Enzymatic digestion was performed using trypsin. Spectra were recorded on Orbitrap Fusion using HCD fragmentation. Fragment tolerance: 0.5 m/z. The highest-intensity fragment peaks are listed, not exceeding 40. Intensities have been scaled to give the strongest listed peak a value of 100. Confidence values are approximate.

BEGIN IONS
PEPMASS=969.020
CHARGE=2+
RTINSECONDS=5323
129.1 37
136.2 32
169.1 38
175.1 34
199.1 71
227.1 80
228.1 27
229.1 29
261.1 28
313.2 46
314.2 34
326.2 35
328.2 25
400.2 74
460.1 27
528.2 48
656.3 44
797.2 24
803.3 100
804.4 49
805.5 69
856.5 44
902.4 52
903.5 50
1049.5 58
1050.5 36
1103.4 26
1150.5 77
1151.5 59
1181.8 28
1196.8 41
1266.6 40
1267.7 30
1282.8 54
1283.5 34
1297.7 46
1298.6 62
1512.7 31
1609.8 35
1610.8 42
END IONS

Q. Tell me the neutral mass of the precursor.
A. Using (m/z − 1.00728) × 2, the mass is 1936.025 Da.

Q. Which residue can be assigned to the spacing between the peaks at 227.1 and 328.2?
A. The gap equals 101.1 and corresponds to threonine (T), which has a residue mass of 101.0.

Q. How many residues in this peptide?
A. Length: 16 residues.

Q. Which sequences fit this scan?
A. LLTPSQFTFVFQQPQR
Estimated confidence: 99%
Other possibilities: none found

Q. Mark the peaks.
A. 175.1 is y1+, 400.2 is y3+, 528.2 is y4+, 656.3 is y5+, 803.3 is y6+, 902.4 is y7+, 1049.5 is y8+, 1150.5 is y9+, 1297.7 is y10+, 1512.7 is y12+, 1609.8 is y13+, 805.5 is y13++, 227.1 is b2+, 328.2 is b3+, 199.1 is a2+, 804.4 is y6+ isotope, 1050.5 is y8+ isotope, 1151.5 is y9+ isotope, 1610.8 is y13+ isotope

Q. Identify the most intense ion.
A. The signal at m/z 803.3 corresponds to y6+, namely the last 6 residues (FQQPQR), charge 1+.

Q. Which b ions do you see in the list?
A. b2 and b3.

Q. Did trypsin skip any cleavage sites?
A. It has none.

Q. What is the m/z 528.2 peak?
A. The annotation at m/z 528.2 is y4+, which stands for the last 4 residues (QPQR), charge 1+.